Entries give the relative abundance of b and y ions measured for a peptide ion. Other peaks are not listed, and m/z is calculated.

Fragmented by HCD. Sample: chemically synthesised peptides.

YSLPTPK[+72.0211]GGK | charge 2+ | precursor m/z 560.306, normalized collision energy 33
147.113 -- 5 y1
204.134 -- 1 y2
251.103 -- 21 b2
261.156 -- 5 y3
279.666 -- 2 y5 2+
330.190 -- 1 y6 2+
378.716 -- 22 y7 2+
430.232 -- 3 b7 2+
435.258 -- 4 y8 2+
461.272 -- 4 y4
487.253 -- 1 b9 2+
558.325 -- 83 y5
659.372 -- 15 y6
756.425 -- 100 y7
869.509 -- 12 y8
956.541 -- 8 y9

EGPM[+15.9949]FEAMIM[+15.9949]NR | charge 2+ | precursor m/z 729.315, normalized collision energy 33
175.119 -- 76 y1
187.071 -- 7 b2
284.124 -- 10 b3
289.162 -- 10 y2
436.197 -- 21 y3
549.281 -- 29 y4
636.283 -- 23 y10 2+
680.322 -- 45 y5
751.359 -- 100 y6
880.402 -- 66 y7
1027.470 -- 76 y8
1174.505 -- 11 y9

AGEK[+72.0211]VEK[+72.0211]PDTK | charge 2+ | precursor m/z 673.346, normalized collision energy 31
129.066 -- 16 b2
147.113 -- 19 y1
248.160 -- 33 y2
258.108 -- 13 b3
279.150 -- 1 b5 2+
363.187 -- 5 y3
395.203 -- 2 y6 2+
443.729 -- 1 b7 2+
444.737 -- 1 y7 2+
458.225 -- 42 b4
460.240 -- 100 y4
492.256 -- 1 b8 2+
544.795 -- 10 y8 2+
557.293 -- 9 b5
600.293 -- 1 b10 2+
609.317 -- 3 y9 2+
660.356 -- 29 y5
686.336 -- 4 b6
789.399 -- 62 y6
886.452 -- 4 b7
888.467 -- 67 y7
983.504 -- 1 b8
1088.583 -- 10 y8
1217.626 -- 2 y9
1274.647 -- 1 y10